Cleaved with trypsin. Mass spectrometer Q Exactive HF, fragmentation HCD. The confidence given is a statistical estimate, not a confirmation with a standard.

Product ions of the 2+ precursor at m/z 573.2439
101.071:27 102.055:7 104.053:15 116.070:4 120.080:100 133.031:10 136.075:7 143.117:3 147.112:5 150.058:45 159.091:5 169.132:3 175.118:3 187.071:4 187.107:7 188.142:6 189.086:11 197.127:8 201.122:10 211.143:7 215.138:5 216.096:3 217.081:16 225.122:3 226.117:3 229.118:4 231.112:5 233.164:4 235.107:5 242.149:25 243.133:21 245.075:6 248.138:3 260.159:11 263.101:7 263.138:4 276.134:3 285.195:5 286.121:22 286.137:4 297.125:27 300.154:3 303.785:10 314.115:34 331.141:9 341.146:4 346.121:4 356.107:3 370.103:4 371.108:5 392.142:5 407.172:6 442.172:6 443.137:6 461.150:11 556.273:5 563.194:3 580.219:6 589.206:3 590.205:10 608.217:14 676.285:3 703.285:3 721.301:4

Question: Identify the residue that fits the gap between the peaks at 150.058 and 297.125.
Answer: Delta = 147.067; match: phenylalanine (F) (residue mass 147.068).

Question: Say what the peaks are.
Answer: 150.058 y1 +M | 297.125 y2 +F | 217.081 b2 +SE | 346.121 b3 +E | 461.150 b4 +D | 608.217 b5 +F | 721.301 b6 +I | 407.172 y3-H2O | 443.137 b4-H2O | 590.205 b5-H2O | 703.285 b6-H2O | 189.086 a2 | 580.219 a5 | 235.107 internal DF-CO | 242.149 internal IQ | 245.075 internal ED | 248.138 internal QF-CO | 263.101 internal DF | 276.134 internal QF | 392.142 internal EDF | 101.071 Imm-Q | 102.055 Imm-E | 104.053 Imm-M | 120.080 Imm-F

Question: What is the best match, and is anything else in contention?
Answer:
  SEEDFIQFM [0.99]

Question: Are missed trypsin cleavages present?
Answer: No missed sites.

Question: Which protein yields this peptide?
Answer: protein disulfide-isomerase (LOC116305384, A0A6P8IV09, Actinia tenebrosa), residues 237 to 245.

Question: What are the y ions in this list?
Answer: y1 and y2.

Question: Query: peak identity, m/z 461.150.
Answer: The peak at m/z 461.150 is assigned to b4, which represents the first 4 residues (SEED), charge 1+.